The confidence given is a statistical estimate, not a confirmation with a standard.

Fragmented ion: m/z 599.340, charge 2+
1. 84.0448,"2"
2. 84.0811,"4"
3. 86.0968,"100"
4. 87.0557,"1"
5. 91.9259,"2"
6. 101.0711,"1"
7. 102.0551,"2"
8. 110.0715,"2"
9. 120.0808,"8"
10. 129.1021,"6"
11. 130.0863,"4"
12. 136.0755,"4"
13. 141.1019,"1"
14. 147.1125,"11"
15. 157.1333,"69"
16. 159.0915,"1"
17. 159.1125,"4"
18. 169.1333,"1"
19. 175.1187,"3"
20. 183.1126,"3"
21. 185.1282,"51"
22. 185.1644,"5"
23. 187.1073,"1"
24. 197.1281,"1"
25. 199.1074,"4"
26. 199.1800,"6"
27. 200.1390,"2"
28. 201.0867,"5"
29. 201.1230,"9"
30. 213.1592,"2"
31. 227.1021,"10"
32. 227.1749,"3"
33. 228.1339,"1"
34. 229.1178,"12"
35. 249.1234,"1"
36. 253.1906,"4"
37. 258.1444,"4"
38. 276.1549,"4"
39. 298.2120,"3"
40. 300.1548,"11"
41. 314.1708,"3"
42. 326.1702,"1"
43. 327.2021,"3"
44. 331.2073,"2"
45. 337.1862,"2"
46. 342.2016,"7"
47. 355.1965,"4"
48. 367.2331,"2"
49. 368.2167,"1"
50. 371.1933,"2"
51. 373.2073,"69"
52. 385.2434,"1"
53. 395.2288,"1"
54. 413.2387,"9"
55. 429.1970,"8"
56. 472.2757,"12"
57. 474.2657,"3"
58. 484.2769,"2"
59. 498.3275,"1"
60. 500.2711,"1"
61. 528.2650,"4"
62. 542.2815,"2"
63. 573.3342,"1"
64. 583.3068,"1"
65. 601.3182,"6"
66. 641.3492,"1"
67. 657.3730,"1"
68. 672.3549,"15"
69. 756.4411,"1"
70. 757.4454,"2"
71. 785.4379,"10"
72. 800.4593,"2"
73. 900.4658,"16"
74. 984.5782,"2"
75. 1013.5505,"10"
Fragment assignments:
* 84.0448 = immonium E-H2O
* 84.0811 = immonium K-NH3
* 86.0968 = immonium L/I
* 102.0551 = immonium E
* 129.1021 = y1-H2O
* 130.0863 = y1-NH3
* 147.1125 = y1
* 157.1333 = a2
* 169.1333 = int(VP-CO)
* 185.1282 = b2
* 197.1281 = int(VP)
* 199.1074 = int(PE-CO)
* 199.1800 = int(LL-CO)
* 201.0867 = int(AE)
* 201.1230 = int(LD-CO)
* 227.1021 = int(PE)
* 227.1749 = int(LL)
* 229.1178 = int(LD)
* 258.1444 = y2-H2O
* 276.1549 = y2
* 298.2120 = b3
* 300.1548 = int(DLA)
* 314.1708 = int(LAE)
* 326.1702 = int(EVP)
* 342.2016 = int(LLD)
* 355.1965 = y3-H2O
* 373.2073 = y3
* 385.2434 = a4
* 395.2288 = b4-H2O
* 413.2387 = b4
* 429.1970 = int(DLAE)
* 472.2757 = y4
* 583.3068 = y5-H2O
* 601.3182 = y5
* 672.3549 = y6
* 785.4379 = y7
* 900.4658 = y8
* 1013.5505 = y9
Sequences that fit:
1. ALLDLAEVPEK (confident, 99%)
Calculated monoisotopic mass: 1196.6653 Da | Share of listed intensity explained: 86% | Measured neutral mass: 1196.665 Da | Order not shown by the fragments: A1-L2

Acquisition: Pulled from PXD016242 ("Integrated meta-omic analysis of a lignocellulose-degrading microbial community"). The sample: organism: SEM1b microbial consortium (Ruminiclostridium thermocellum, Coprothermobacter proteolyticus, Methanothermobacter thermautotrophicus and others); material: cells from culture; medium: spruce cellulose medium; time: 13 h. Proteolytic enzyme: trypsin. Instrument = Q Exactive; fragmentation = HCD.